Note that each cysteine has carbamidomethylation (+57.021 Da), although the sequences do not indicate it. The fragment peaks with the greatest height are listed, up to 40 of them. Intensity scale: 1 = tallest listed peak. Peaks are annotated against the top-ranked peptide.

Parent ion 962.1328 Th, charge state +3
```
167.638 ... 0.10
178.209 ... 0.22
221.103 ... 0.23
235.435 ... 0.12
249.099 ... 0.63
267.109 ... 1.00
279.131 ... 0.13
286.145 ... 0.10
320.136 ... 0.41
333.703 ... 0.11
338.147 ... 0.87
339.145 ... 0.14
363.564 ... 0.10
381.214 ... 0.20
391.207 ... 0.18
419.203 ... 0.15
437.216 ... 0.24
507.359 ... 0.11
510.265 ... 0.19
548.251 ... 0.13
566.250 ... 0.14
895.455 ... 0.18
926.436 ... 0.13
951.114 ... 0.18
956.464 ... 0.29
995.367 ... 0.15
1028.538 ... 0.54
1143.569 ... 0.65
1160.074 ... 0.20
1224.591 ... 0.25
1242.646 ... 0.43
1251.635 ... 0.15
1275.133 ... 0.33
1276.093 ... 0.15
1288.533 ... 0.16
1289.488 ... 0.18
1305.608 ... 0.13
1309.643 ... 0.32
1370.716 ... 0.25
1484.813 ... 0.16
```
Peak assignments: 381.214 = y3 +YAK | 1028.538 = y9 | 1143.569 = y10 +N[Deamidated] | 1242.646 = y11 +V | 1370.716 = y12 +K | 1160.074 = y20^2 | 1224.591 = y21^2 +E | 1309.643 = y23^2 +AV | 267.109 = b2 +EH | 338.147 = b3 +A | 437.216 = b4 +V | 566.250 = b5 +E | 249.099 = b2-18 | 320.136 = b3-18 | 419.203 = b4-18 | 548.251 = b5-18 | 995.367 = b9-18 | 956.464 = parent-17^3
Candidates:
#1 EHAVEGDCDFQLLKVN[Deamidated]GKFSVEYAK: 90%
Modified residues: deamidation on N16 | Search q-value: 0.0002 | Observed mass: 2883.377 Da | Residues whose order the peaks leave open: E1-H2, G6-L13, G17-E22, Y23-K25

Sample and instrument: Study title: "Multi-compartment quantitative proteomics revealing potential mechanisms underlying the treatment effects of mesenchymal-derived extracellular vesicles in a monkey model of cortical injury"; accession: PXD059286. Biological source: Macaca mulatta. Enzyme: trypsin. Spectra were recorded on Orbitrap Fusion Lumos using HCD fragmentation.